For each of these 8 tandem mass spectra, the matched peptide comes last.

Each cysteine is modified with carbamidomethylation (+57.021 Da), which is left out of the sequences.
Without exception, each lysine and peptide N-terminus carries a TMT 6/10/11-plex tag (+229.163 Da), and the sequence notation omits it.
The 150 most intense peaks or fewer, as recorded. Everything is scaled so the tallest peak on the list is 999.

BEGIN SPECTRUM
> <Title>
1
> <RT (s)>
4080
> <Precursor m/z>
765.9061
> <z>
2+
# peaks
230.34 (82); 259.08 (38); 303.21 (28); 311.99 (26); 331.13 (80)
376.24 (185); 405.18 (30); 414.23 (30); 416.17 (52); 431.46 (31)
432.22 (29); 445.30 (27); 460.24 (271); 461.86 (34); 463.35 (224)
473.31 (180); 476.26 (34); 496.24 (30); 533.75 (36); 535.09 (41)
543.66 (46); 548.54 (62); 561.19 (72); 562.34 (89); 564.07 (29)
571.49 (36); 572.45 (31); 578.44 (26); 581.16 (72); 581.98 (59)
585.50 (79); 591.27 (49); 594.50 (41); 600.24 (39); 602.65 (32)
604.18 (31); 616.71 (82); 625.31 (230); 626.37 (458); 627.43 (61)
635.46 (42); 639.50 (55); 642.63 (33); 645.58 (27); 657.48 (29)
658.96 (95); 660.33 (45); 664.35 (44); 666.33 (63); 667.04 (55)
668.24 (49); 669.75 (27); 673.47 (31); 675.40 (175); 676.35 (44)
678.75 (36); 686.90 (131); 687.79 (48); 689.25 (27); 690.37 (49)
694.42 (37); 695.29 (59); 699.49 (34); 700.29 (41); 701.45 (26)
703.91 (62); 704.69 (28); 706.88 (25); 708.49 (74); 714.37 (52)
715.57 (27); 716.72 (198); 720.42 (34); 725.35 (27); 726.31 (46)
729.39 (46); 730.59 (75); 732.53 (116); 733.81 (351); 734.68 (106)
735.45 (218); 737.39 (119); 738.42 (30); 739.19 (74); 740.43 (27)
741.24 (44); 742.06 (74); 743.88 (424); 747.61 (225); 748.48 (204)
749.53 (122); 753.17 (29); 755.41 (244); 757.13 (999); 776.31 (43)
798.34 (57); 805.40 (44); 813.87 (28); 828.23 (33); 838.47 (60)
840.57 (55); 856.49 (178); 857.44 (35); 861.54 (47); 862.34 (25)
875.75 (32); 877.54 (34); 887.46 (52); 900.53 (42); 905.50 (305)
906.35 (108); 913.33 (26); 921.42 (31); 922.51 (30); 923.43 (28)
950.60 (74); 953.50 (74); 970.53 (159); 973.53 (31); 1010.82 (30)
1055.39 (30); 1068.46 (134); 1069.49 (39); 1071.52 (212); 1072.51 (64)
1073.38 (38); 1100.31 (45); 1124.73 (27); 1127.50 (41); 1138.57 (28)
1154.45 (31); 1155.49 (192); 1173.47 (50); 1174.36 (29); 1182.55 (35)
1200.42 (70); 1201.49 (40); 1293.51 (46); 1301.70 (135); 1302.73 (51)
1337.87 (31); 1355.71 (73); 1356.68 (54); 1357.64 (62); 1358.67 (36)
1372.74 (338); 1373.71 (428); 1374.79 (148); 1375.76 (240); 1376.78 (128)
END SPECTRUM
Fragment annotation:
y1 +K 376.24
y2 +S 463.35
y3 +Y 626.37
y4 +E 755.41
y5 +T 856.49
y6 +N 970.53
y7 +T 1071.52
b1 +T 331.13
b2 +E 460.24
b4 +TN 675.40
b5 +T 776.31
b6 +E 905.50
b7 +Y 1068.46
b8 +S 1155.49
y2-H2O 445.30
y4-H2O 737.39
y5-H2O 838.47
y6-NH3 953.50
y8-H2O 1182.55
b6-H2O 887.46
b8-NH3 1138.57
a1 303.21
parent-H2O²⁺ 757.13
y3 13C 627.43
b4 13C 676.35
y5 13C 857.44
b6 13C 906.35
b7 13C 1069.49
y7 13C 1072.51
Possible peptides:
- TETNTEYSK: 0.99
Intensity explained: 36%

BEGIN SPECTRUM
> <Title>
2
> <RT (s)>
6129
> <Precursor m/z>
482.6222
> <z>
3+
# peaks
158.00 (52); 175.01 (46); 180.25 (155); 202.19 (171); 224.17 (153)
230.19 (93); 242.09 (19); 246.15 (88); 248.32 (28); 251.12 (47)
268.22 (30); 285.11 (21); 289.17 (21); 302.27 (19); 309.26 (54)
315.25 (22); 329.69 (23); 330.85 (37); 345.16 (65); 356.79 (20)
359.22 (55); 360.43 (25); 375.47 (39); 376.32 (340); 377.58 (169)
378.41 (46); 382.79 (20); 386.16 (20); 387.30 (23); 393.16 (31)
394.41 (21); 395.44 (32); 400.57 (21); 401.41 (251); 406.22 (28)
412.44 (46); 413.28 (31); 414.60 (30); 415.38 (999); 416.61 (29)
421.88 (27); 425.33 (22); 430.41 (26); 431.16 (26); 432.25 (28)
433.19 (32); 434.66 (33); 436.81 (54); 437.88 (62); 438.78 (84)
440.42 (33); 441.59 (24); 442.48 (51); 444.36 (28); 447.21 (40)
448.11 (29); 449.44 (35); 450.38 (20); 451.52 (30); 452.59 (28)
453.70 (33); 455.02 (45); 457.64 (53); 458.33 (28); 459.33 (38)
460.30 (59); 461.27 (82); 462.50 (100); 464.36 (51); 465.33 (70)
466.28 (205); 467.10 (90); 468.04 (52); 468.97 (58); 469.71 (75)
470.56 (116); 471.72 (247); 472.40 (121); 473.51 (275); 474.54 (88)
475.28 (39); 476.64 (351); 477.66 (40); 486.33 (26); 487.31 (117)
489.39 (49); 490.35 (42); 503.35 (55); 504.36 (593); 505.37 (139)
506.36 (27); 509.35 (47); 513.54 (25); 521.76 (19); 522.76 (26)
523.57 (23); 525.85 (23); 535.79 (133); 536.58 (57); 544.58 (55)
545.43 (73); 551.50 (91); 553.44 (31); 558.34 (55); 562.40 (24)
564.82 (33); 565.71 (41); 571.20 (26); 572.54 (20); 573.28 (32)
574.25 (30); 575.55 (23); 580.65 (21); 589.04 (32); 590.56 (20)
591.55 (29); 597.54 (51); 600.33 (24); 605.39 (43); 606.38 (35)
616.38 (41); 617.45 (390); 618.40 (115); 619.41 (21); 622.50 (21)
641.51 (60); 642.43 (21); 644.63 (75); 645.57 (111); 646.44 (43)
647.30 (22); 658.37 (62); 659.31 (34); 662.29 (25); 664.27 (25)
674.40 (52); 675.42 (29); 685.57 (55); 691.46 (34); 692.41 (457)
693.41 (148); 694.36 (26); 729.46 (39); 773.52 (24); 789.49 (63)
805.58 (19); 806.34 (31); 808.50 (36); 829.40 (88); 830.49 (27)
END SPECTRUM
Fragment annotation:
y1 +K 376.32
y2 +Q 504.36
y3 +L 617.45
y4²⁺ +H 377.58
y7²⁺ +ISF 551.50
b2 +DI 458.33
b3 +S 545.43
b4 +F 692.41
b5 +H 829.40
b5²⁺ 415.38
b6²⁺ +L 471.72
b7²⁺ +Q 535.79
y2-NH3 487.31
parent-H2O³⁺ 476.64
y2 13C 505.37
y3 13C 618.40
b4 13C 693.41
b5 13C 830.49
Possible peptides:
- DISFHLQK: 0.98
Intensity explained: 42%

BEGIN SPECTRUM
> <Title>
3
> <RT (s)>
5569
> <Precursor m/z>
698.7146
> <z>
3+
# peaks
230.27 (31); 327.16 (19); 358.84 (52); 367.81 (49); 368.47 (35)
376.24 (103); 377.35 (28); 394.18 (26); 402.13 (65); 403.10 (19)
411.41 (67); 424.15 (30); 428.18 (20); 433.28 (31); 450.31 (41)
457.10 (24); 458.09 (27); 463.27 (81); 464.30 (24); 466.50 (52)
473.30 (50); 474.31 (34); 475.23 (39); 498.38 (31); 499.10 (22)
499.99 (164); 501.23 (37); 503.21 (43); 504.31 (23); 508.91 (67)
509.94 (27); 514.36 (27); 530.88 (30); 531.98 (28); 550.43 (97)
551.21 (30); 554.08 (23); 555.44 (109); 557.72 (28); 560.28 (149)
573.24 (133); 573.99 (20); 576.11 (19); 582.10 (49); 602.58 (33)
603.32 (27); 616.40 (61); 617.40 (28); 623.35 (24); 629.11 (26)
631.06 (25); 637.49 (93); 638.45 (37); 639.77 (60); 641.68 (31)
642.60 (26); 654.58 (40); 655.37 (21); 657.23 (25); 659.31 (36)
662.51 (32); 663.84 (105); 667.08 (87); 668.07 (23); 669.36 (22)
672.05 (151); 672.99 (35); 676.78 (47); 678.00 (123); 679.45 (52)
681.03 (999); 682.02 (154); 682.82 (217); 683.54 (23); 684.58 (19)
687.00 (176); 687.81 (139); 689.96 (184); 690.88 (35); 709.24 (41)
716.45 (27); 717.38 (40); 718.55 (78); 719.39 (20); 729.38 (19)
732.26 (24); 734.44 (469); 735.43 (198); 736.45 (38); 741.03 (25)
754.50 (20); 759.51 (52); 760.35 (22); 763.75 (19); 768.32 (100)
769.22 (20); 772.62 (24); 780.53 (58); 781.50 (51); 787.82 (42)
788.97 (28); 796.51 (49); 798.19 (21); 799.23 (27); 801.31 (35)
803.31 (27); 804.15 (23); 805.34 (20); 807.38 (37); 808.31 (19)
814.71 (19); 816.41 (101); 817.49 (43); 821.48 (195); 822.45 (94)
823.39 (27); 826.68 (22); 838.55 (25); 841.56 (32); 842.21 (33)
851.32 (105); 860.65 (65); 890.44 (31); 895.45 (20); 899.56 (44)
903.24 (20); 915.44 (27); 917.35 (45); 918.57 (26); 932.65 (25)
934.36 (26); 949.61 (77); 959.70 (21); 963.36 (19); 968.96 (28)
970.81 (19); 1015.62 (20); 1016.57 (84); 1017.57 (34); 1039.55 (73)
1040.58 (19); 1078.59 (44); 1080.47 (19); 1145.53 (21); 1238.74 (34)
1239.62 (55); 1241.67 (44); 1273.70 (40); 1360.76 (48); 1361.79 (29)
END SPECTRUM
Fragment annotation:
y1 +K 376.24
y2 +S 463.27
y3 +S 550.43
y5 +PS 734.44
y6 +S 821.48
y7 +Q 949.61
y8 +E 1078.59
b8 1016.57
b9²⁺ +E 573.24
b10 +Q 1273.70
b11 +S 1360.76
b11²⁺ 681.03
y5-H2O 716.45
b7-H2O 899.56
b8-H2O²⁺ 499.99
b11-H2O²⁺ 672.05
b10²⁺ or y4 637.49
b6 or b14²⁺ 816.41
y1 13C 377.35
y2 13C 464.30
y5 13C 735.43
y6 13C 822.45
b8 13C 1017.57
b11 13C 1361.79
Possible peptides:
- TDTGIVTVEQSPSSSK: 0.99
Intensity explained: 38%

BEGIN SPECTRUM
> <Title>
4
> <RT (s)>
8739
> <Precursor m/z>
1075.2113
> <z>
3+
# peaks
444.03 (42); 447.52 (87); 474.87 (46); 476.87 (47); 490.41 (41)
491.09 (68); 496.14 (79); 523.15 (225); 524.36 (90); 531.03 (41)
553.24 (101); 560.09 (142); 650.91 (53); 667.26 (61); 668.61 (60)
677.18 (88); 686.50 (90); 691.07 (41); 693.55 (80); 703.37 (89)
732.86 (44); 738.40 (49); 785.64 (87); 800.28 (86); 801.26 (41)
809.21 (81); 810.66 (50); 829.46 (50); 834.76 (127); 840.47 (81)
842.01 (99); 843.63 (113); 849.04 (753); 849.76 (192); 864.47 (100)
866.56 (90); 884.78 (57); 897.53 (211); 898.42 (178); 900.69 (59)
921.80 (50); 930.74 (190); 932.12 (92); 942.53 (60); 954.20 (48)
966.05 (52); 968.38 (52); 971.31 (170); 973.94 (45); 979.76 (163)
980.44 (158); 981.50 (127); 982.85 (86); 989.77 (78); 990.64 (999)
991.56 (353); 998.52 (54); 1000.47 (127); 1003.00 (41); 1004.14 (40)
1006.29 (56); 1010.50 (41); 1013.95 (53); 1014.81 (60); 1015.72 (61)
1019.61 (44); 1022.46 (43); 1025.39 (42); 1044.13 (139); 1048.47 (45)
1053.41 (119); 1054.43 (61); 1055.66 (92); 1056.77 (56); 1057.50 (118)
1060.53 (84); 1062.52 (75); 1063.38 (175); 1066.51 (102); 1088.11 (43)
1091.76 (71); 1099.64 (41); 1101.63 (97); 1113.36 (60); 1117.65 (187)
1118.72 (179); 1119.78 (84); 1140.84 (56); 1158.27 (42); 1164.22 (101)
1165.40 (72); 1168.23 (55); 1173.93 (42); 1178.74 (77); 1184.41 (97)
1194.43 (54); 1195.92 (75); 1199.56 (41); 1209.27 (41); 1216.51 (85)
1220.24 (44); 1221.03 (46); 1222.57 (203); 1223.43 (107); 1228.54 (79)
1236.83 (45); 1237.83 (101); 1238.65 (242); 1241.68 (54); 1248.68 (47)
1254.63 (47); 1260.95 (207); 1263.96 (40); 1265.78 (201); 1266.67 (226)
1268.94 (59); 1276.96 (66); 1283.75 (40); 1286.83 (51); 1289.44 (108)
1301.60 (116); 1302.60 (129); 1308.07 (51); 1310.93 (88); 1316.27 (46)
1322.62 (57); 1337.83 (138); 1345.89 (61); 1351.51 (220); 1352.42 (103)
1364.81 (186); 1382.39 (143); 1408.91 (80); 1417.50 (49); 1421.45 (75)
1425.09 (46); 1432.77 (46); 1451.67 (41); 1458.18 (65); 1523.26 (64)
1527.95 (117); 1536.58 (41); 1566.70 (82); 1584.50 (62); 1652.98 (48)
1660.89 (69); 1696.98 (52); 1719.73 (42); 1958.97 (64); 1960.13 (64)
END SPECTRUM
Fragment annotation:
y4 693.55
y6²⁺ +SL 447.52
y7 +P 990.64
y8 +Q 1118.72
y8²⁺ 560.09
y9 +F 1265.78
y10 +V 1364.81
y11 +Y 1527.95
y18²⁺ 1164.22
y21²⁺ +SSA 1286.83
b6 897.53
b9 +PDI 1222.57
b13²⁺ 849.04
b14²⁺ +Y 930.74
b15 +V 1958.97
b15²⁺ 980.44
b16²⁺ +F 1053.41
b17²⁺ +Q 1117.65
b21²⁺ 1301.60
b22²⁺ +V 1351.51
y8-NH3 1101.63
b11-H2O 1451.67
b12-NH3 1566.70
y7 13C 991.56
y8 13C 1119.78
b9 13C 1223.43
b15 13C 1960.13
Possible peptides:
- FDCSSAPDICSNLYVFQPSLAVFK: 0.90
Intensity explained: 35%

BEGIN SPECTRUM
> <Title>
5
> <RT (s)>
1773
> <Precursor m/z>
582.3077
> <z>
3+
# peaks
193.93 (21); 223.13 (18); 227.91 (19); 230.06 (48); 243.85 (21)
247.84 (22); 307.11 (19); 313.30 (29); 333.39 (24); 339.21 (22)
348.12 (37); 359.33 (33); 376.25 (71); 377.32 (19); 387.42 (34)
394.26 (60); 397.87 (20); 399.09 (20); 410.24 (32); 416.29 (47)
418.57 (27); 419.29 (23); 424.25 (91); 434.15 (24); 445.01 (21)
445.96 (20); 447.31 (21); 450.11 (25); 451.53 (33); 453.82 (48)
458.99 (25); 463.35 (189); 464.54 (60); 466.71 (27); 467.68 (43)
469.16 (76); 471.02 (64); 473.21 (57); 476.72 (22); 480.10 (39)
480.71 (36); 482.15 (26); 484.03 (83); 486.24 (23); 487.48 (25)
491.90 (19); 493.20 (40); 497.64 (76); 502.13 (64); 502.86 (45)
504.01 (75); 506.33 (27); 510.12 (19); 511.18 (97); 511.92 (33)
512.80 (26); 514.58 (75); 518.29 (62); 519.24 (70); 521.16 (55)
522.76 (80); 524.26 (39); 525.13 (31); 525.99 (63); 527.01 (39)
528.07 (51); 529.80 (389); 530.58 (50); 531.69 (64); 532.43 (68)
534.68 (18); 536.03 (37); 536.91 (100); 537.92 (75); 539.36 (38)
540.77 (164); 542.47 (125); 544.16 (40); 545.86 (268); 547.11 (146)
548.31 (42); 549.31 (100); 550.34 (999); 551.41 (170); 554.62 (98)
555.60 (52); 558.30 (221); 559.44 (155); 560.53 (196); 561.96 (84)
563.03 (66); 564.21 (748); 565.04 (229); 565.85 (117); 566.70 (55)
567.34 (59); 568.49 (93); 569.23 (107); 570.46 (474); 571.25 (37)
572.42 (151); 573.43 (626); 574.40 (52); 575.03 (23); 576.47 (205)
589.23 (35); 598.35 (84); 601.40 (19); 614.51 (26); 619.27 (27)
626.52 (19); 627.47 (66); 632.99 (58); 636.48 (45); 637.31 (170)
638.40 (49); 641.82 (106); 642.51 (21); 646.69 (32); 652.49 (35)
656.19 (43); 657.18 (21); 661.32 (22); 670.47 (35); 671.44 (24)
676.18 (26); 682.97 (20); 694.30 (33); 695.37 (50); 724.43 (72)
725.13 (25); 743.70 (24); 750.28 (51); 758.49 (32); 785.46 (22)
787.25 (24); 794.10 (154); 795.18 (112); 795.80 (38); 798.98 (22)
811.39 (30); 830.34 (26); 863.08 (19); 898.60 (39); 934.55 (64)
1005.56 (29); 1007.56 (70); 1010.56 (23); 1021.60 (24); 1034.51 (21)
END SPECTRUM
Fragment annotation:
y1 +K 376.25
y2 +S 463.35
y3 +S 550.34
y4 +S 637.31
y5 +S 724.43
y6 +S 811.39
b6²⁺ 424.25
b7 +S 934.55
b8 +S 1021.60
b8²⁺ 511.18
b9²⁺ +S 554.62
b10²⁺ +S 598.35
b11²⁺ +S 641.82
b9-H2O²⁺ 545.86
parent-H2O³⁺ 576.47
y1 13C 377.32
y2 13C 464.54
y3 13C 551.41
y4 13C 638.40
Possible peptides:
- RSASSESSSSSSK: 0.99
Intensity explained: 25%

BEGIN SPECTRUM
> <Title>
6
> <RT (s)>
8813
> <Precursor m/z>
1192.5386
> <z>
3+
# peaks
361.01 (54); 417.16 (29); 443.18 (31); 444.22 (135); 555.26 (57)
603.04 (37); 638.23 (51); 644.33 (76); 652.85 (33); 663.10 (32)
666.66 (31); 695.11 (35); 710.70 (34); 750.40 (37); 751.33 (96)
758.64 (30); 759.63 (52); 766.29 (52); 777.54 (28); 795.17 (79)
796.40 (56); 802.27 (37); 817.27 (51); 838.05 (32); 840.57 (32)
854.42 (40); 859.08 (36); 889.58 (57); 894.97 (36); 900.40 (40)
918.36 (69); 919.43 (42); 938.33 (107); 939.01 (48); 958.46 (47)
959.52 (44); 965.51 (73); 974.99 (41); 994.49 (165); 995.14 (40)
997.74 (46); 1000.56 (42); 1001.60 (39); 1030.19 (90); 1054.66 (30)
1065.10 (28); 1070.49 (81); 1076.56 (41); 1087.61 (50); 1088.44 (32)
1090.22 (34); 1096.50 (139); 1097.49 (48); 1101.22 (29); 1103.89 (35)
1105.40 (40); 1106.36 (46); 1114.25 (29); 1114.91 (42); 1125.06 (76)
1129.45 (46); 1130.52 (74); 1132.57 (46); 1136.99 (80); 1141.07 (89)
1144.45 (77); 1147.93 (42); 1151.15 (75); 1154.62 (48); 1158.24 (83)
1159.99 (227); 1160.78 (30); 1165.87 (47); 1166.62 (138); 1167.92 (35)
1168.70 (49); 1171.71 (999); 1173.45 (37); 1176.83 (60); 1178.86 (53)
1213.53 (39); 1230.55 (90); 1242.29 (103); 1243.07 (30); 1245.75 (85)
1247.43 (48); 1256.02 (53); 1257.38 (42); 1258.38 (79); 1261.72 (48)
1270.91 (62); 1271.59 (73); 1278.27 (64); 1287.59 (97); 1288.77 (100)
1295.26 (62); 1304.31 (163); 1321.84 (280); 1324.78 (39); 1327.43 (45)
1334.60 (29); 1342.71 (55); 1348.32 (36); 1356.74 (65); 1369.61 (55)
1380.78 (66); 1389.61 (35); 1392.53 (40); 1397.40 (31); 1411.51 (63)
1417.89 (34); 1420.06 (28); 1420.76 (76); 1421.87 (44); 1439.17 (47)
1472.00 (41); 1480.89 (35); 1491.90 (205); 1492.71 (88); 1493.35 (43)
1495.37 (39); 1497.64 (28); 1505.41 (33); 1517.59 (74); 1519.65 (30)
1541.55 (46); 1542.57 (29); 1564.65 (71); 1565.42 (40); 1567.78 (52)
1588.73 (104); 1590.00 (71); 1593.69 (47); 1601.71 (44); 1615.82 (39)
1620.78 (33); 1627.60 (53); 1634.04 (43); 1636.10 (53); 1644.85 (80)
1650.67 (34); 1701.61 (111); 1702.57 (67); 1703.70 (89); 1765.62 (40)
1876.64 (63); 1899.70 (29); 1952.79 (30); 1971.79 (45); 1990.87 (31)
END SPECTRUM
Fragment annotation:
y4 555.26
y6 +DM(ox) 817.27
y7 +T 918.36
y12 1567.78
y14²⁺ +CF 938.33
y15²⁺ +I 994.49
y16²⁺ +A 1030.19
b2 +LT 444.22
b7 958.46
b8 +E 1087.61
b10 +AE 1287.59
b12 +TE 1517.59
b13 +A 1588.73
b14 or b27²⁺ 1701.61
y7 13C 919.43
b8 13C 1088.44
Possible peptides:
- LTPGCEAEAETEAICFFVQQFTDM(ox)EHNR: 0.99
Intensity explained: 13%

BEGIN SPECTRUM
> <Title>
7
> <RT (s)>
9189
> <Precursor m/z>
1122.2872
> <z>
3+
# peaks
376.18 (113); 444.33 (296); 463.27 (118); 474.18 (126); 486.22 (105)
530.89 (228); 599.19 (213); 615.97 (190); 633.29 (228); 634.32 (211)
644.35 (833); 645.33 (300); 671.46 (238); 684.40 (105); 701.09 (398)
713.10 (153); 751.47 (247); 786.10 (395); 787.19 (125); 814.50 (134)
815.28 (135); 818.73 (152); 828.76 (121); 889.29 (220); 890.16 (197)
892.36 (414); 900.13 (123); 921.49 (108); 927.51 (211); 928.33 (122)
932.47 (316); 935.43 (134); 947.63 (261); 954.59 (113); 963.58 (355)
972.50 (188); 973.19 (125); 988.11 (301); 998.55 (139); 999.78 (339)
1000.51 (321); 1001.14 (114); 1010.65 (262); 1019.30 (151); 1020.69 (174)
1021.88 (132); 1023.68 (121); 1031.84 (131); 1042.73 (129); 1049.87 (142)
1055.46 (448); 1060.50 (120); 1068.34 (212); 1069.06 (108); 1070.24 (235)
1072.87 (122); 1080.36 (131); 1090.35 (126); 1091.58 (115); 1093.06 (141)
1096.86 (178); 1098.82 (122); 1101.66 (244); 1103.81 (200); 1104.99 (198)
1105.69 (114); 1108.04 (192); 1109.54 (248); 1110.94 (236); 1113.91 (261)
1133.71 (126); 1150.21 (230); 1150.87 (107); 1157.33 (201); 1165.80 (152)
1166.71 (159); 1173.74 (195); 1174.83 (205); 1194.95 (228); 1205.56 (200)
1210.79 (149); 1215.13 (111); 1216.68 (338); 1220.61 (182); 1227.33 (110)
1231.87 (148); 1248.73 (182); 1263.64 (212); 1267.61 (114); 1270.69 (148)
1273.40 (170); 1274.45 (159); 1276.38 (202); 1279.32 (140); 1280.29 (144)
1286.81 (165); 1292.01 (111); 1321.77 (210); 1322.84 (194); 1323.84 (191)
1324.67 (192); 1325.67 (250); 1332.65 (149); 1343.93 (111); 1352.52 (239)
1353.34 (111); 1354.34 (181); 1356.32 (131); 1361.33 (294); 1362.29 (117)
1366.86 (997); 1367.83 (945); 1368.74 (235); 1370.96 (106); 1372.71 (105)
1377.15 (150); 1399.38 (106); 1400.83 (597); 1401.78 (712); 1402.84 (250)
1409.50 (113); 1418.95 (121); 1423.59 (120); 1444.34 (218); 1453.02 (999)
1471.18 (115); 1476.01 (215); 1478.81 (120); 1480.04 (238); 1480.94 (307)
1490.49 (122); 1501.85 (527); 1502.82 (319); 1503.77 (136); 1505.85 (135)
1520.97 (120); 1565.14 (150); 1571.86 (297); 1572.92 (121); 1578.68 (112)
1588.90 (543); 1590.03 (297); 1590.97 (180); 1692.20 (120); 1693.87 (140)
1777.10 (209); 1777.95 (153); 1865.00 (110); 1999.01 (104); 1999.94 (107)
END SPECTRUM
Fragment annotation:
y4 444.33
y6 +TV 644.35
y8 +GL 814.50
y9 +L 927.51
y14 1366.86
y18 1777.10
y18²⁺ 889.29
y19²⁺ +S 932.47
y22²⁺ +GIT 1068.34
y23²⁺ +G 1096.86
b4 671.46
b6 +FE 947.63
b8 +LL 1173.74
b11 +GGI 1400.83
b11²⁺ 701.09
b12 +T 1501.85
b13 +S 1588.90
b17²⁺ 999.78
b23²⁺ 1276.38
b25²⁺ +GL 1361.33
b10-NH3 1270.69
b13-NH3 1571.86
b28-H2O²⁺ 1480.94
y6 13C 645.33
y9 13C 928.33
y14 13C 1367.83
b12 13C 1502.82
b13-NH3 13C 1572.92
b13 13C 1590.03
y18 13C 1777.95
Possible peptides:
- QEAIFELLGGITSPAEIPAGTILGLTVGDPR: 0.90
Intensity explained: 32%

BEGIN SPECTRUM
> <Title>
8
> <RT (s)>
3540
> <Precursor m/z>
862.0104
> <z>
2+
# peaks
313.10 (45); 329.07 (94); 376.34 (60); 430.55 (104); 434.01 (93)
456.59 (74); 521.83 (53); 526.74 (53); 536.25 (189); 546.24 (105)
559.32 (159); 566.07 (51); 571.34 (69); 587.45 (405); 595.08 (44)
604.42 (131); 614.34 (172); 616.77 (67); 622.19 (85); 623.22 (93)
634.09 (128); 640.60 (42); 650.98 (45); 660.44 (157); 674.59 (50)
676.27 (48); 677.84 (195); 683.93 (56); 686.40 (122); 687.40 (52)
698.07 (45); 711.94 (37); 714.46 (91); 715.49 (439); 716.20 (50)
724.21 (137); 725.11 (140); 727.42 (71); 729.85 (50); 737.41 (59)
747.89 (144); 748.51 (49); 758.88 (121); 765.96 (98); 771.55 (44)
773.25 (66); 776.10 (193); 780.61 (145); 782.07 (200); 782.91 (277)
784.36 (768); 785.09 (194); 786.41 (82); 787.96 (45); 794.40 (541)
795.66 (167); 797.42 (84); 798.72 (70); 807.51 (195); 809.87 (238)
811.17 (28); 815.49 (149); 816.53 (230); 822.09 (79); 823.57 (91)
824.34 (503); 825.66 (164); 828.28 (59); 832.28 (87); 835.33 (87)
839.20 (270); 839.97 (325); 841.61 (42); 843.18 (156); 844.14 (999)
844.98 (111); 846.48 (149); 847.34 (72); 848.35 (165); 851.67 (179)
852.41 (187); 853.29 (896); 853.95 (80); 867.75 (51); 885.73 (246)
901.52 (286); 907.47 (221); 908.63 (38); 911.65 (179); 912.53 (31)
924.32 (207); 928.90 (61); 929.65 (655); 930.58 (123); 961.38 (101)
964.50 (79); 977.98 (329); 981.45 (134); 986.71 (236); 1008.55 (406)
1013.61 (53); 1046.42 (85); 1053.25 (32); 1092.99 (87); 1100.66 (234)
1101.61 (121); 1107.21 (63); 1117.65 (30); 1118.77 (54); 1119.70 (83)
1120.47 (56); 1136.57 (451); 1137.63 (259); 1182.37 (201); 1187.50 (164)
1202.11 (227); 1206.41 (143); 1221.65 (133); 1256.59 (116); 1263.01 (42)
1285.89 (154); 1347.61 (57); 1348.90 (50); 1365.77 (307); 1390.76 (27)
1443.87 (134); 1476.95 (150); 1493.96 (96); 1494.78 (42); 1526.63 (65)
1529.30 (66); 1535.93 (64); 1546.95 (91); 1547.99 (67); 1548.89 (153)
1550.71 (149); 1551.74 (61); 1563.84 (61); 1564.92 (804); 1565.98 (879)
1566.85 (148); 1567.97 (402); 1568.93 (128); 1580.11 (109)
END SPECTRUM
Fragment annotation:
y1 +K 376.34
y2 +C 536.25
y3 +S 623.22
y4 +N 737.41
y5 +G 794.40
y6 +I 907.47
y7 +T 1008.55
y8 +Q 1136.57
b1 +K 587.45
b2 +Q 715.49
b3 +T 816.53
b4 +I 929.65
b5 +G 986.71
b6 +N 1100.66
b8 +SC 1347.61
b4-H2O 911.65
parent-H2O²⁺ 853.29
y6 13C 908.63
b4 13C 930.58
b6 13C 1101.61
y8 13C 1137.63
Possible peptides:
- KQTIGNSCK: 0.99
Intensity explained: 25%

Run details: Derived from Homo sapiens. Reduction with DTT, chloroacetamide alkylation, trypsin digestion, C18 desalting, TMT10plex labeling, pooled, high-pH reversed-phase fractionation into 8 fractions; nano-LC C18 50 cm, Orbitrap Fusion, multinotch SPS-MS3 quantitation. The proteins had been digested by trypsin. Fragmentation by CID; spectra measured on Orbitrap Fusion. Expect fragment mass errors of up to 0.5 m/z.